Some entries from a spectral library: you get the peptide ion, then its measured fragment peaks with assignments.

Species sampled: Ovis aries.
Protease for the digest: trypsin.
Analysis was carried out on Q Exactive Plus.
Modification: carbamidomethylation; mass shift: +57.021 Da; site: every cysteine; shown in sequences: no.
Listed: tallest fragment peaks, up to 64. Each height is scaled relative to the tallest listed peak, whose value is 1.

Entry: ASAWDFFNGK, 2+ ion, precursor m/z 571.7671
83.061: 0.04
84.045: 0.22
84.081: 0.28 "K-NH3 immonium"
86.097: 1.00
101.071: 0.11
102.055: 0.15
104.053: 0.04
110.071: 0.31
120.081: 0.83 "F immonium"
129.066: 0.04
129.102: 0.31 "y1-H2O"
130.065: 0.08
130.086: 0.10 "y1-NH3"
131.081: 0.07 "a2"
133.043: 0.08
136.076: 0.25
141.066: 0.06 "b2-H2O"
147.113: 0.13 "y1"
157.133: 0.05
159.076: 0.08 "b2"
159.091: 0.27 "W immonium"
159.113: 0.05
170.060: 0.04
173.128: 0.06
175.119: 0.12
187.086: 0.06
187.144: 0.08
197.127: 0.08
199.180: 0.04
201.123: 0.15
204.134: 0.05 "y2"
210.025: 0.17
212.102: 0.08 "b3-H2O"
215.139: 0.13
217.134: 0.05
225.098: 0.04
229.118: 0.06
231.097: 0.05
243.134: 0.05
245.128: 0.09
251.059: 0.06
253.073: 0.11
263.102: 0.05
263.138: 0.06
267.148: 0.04
269.070: 0.05
279.055: 0.07
281.070: 0.19
297.065: 0.06
301.152: 0.04 "y3-NH3"
302.111: 0.05
310.175: 0.05
318.177: 0.10 "y3"
448.217: 0.05 "y4-NH3"
465.246: 0.07 "y4"
555.167: 0.08
612.316: 0.08 "y5"
695.389: 0.12
696.390: 0.18
711.392: 0.07
712.384: 0.11
727.338: 0.13 "y6"
843.454: 0.05
913.405: 0.05
Confidence: very high, 99%

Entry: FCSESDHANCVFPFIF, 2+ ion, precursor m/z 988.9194
136.076: 0.06
138.054: 0.03
147.112: 0.03
155.081: 0.05
159.091: 0.05
165.102: 0.07
166.085: 0.03 "y1"
175.119: 0.03
217.133: 0.61
233.165: 0.09
245.128: 1.00
254.150: 0.04
261.160: 0.06 "y2-H2O"
279.170: 0.15 "y2"
280.111: 0.03 "a2"
308.105: 0.07 "b2"
330.217: 0.05
358.212: 0.21 "internal PFI"
392.199: 0.10 "internal FPF"
393.197: 0.03
477.283: 0.05
494.268: 0.03
505.279: 0.05 "y4-H2O"
523.291: 0.13 "y4"
525.202: 0.03
533.206: 0.04
559.201: 0.03
590.712: 0.05
604.710: 0.08 "b10++"
640.245: 0.06
654.242: 0.05 "b11++"
670.360: 0.03 "y5"
681.264: 0.03
692.316: 0.04
729.308: 0.03
741.279: 0.03
835.304: 0.08 "a7"
863.297: 0.14 "b7"
873.320: 0.04
901.311: 0.07
906.340: 0.05 "a8"
931.373: 0.03
934.334: 0.16 "b8"
1000.380: 0.04
1048.378: 0.14 "b9"
1065.406: 0.04
1073.408: 0.03
1117.400: 0.10
1119.432: 0.04
1147.450: 0.05
1180.404: 0.10
1191.383: 0.04 "b10-NH3"
1208.408: 0.25 "b10"
1216.468: 0.12
1218.452: 0.03
1262.448: 0.03
1279.483: 0.12 "a11"
1289.470: 0.04 "b11-H2O"
1290.450: 0.06 "b11-NH3"
1307.475: 0.29 "b11"
1426.549: 0.12 "a12"
1437.534: 0.07
1454.545: 0.33 "b12"
1699.694: 0.03
Confidence: very high, 99%

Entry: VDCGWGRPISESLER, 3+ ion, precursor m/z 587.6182
127.050: 0.04
129.102: 0.08
130.065: 0.04
131.081: 0.04
133.043: 0.29 "C(cam) immonium"
133.060: 0.09
136.076: 0.15
143.118: 0.06
147.113: 0.05
158.092: 0.05 "y1-NH3"
159.077: 0.05
159.092: 0.18 "W immonium"
169.097: 0.19
175.119: 0.43 "y1"
183.149: 0.06
187.108: 0.22 "a2"
197.104: 0.06
215.103: 0.19 "b2"
218.059: 0.07 "internal CG"
242.077: 0.06
244.108: 0.06 "internal GW"
269.125: 0.05
276.064: 0.05 "internal DC"
284.196: 0.05
287.135: 0.06 "y2-NH3"
311.135: 0.04
333.087: 0.05 "internal DCG"
375.130: 0.04 "b3"
400.211: 0.06 "internal WGR"
404.140: 0.05 "internal CGW"
457.231: 0.07 "y8-NH3++"
504.277: 0.24 "y4"
556.310: 0.07
569.345: 0.06
570.325: 0.11
572.309: 0.44 "y10++"
583.345: 0.06
613.331: 0.06
617.260: 0.07
633.321: 0.06 "y5"
646.347: 0.08
665.349: 0.36 "y11++"
693.859: 0.87 "y12++"
705.375: 0.04
720.352: 0.27 "y6"
732.286: 0.06
764.870: 0.05 "y13-H2O++"
765.363: 0.08 "y13-NH3++"
773.875: 1.00 "y13++"
776.392: 0.07
788.427: 0.05
822.381: 0.09 "y14-H2O++"
831.387: 0.87 "y14++"
833.407: 0.08
845.490: 0.05
916.528: 0.05
917.470: 0.07
930.488: 0.65 "y8"
970.487: 0.04
1126.585: 0.12 "y10-NH3"
1212.598: 0.05
1372.639: 0.06
1373.623: 0.04
1487.658: 0.05
Confidence: very high, 99%